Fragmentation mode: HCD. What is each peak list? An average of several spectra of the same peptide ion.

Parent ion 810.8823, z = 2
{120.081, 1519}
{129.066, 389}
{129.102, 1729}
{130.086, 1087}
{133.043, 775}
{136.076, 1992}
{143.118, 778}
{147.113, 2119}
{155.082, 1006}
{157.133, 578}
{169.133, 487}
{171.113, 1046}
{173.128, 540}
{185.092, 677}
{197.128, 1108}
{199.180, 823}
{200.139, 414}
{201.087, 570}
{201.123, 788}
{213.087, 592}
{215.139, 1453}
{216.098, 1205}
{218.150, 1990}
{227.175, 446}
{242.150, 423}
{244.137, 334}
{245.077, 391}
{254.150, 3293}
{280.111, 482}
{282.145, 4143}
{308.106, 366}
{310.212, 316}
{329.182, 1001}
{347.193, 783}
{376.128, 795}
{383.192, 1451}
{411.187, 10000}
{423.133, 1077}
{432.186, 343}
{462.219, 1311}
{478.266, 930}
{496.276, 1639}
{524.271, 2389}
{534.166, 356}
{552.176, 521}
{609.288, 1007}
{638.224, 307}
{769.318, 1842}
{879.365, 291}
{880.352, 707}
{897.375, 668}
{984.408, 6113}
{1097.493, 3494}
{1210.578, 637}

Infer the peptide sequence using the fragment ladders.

The precursor m/z of 810.8823 at charge 2+ translates to a neutral mass of 1619.750 Da.

For the y series, read from the C-terminus and start from water plus a proton (19.018):
y1 147.113: +128.095 = K
y2 218.150: +71.037 = A
y3 347.193: +129.043 = E
y4 462.219: +115.026 = D
y5 609.288: +147.069 = F
y 769.318: +160.030 = possibly C + G (order not shown)
y 897.375: +128.057 = Q
y 984.408: +87.033 = S
y 1097.493: +113.085 = L/I
y 1210.578: +113.085 = L/I
Delta (MH+ - last y): 410.18 = an unresolved gap

The b-ion series, read from the N-terminus, with a start of 1.007 (one proton):
b 282.145: +281.138 = an unresolved gap
b 411.187: +129.042 = E
b 524.271: +113.084 = L/I

Partial sequence: [281.138]ELLSQ[160.030]FDEAK. Mass does not tell L from I, so L stands for either.

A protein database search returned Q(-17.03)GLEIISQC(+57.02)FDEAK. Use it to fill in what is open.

281.138 Da is Q(-17.03)GL, whose residues add up to 281.138.
160.030 Da is C(+57.02), whose residues add up to 160.031.
Calculated mass 1619.750 Da; observed 1619.750 Da.

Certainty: 99%
Marked peaks: [(120.081, "imm(F)"), (129.102, "y1-H2O"), (130.086, "y1-NH3"), (133.043, "imm(C(cam))"), (143.118, "int(GL-CO)"), (147.113, "y1"), (171.113, "int(GL)"), (199.180, "int(II-CO)"), (200.139, "y2-H2O"), (201.087, "int(EA)"), (201.123, "y2-NH3"), (216.098, "int(SQ)"), (218.150, "y2"), (227.175, "int(II)"), (245.077, "int(DE)"), (254.150, "a3"), (280.111, "int(C(+57.02)F-CO)"), (282.145, "b3"), (308.106, "int(C(+57.02)F)"), (329.182, "y3-H2O"), (347.193, "y3"), (376.128, "int(SQC(+57.02))"), (383.192, "a4"), (411.187, "b4"), (423.133, "int(C(+57.02)FD)"), (462.219, "y4"), (496.276, "a5"), (524.271, "b5"), (552.176, "int(C(+57.02)FDE)"), (609.288, "y5"), (769.318, "y6"), (879.365, "y7-H2O"), (880.352, "y7-NH3"), (897.375, "y7"), (984.408, "y8"), (1097.493, "y9"), (1210.578, "y10")]